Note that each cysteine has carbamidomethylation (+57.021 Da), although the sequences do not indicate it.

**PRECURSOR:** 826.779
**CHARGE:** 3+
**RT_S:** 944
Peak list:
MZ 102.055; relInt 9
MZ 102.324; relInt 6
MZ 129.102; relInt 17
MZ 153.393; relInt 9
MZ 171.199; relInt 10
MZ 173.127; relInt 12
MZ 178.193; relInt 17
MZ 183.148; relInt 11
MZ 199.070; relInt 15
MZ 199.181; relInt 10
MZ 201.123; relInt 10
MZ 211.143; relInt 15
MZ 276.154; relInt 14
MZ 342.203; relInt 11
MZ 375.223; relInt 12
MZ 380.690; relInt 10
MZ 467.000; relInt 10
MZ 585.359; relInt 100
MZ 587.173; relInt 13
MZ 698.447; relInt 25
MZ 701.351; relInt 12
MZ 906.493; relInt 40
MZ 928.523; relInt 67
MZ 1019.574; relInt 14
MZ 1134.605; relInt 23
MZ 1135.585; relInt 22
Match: KFSLTSELLDSESLTELPLVEK
Confidence: 0.90
Alternatives: none found
Modifications: none; Elemental formula: C111H184N24O39; Matched intensity: 74%; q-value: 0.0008; Precursor neutral mass: 2477.315 Da
Matched peaks:
m/z 276.154: y2
m/z 375.223: y3
m/z 585.359: y5
m/z 698.447: y6
m/z 928.523: y8
m/z 906.493: b8
m/z 1019.574: b9
m/z 1134.605: b10
m/z 129.102: y1-H2O
m/z 173.127: int. SL-CO
m/z 183.148: int. LP-CO
m/z 201.123: int. SL
m/z 211.143: int. LP
m/z 342.203: int. LLD
m/z 102.055: E immonium

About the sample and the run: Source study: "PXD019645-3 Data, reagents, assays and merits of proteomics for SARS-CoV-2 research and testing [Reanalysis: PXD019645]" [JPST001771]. Experimental condition: material: cells. Proteolytic enzyme: trypsin. Spectrometer: Orbitrap Fusion Lumos.